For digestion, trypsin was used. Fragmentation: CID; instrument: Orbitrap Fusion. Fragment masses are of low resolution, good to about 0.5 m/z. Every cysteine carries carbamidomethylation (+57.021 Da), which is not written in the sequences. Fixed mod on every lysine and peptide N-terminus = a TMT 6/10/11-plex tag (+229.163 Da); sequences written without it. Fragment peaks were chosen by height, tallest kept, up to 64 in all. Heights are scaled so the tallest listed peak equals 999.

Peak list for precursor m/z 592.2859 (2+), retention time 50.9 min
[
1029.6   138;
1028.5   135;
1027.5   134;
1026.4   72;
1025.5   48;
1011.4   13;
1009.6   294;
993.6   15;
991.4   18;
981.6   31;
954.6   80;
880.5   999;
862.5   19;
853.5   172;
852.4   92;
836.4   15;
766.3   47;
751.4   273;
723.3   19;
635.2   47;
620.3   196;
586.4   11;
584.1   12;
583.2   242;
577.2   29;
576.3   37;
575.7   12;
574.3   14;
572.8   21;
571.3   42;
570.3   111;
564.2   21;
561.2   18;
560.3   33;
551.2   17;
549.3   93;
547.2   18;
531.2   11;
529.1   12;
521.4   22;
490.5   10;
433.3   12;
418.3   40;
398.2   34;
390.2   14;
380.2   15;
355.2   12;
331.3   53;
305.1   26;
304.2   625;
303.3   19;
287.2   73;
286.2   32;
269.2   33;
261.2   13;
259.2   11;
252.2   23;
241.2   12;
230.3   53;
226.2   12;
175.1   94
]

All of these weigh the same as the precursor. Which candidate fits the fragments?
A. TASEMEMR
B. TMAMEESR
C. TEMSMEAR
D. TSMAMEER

Final answer: D, TSMAMEER. Matched ions (b and y): 4 for A, 4 for B, 4 for C and 14 for D.

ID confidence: 99%
Annotated peaks:
880.5 b6
304.2 y2
1009.6 b7
751.4 b5
583.2 parent-H2O 2+
620.3 b4
853.5 y7
175.1 y1
549.3 b3
852.4 a6
287.2 y2-NH3
331.3 b1
635.2 y5
766.3 y6
418.3 b2
286.2 y2-H2O
521.4 a3
564.2 y4
433.3 y3